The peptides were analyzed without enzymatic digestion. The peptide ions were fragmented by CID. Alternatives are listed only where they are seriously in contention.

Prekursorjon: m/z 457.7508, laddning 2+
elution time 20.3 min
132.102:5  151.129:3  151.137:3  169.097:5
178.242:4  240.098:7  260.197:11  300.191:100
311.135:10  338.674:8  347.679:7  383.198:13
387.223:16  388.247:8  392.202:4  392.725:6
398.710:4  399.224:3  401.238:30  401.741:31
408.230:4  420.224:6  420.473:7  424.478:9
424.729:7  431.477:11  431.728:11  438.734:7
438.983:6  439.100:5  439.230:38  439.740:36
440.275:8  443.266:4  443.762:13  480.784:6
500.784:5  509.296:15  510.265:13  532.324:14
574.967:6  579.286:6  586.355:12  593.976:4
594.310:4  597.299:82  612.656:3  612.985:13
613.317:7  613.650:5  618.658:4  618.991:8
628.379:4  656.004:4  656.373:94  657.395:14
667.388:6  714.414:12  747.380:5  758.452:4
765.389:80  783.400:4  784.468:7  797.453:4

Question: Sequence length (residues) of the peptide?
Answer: It contains 9 residues.

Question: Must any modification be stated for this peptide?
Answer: No, none to report.

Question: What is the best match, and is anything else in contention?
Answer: EQAKASPAL (prob. 99%)

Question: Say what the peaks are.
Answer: 300.19 (y3), 597.30 (b6-H2O), 765.39 (b8-H2O), 439.23 (b4-H2O), 387.22 (y4), 657.40 (y7), 383.20 (b8-H2O^2+), 510.27 (b5-H2O), 586.36 (y6), 311.14 (b3-H2O), 240.10 (b2-H2O), 347.68 (b7-H2O^2+), 132.10 (y1), 169.10 (internal PA), 392.20 (b8^2+), 783.40 (b8)

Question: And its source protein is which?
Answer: Signal transducing adapter molecule 1 (STAM, Q92783), residues 151 to 159.

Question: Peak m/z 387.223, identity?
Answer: m/z 387.223 = y4; the last 4 residues (SPAL), charge 1+.

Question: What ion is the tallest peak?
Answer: m/z 300.191: y3, the last 3 residues (PAL), charge 1+.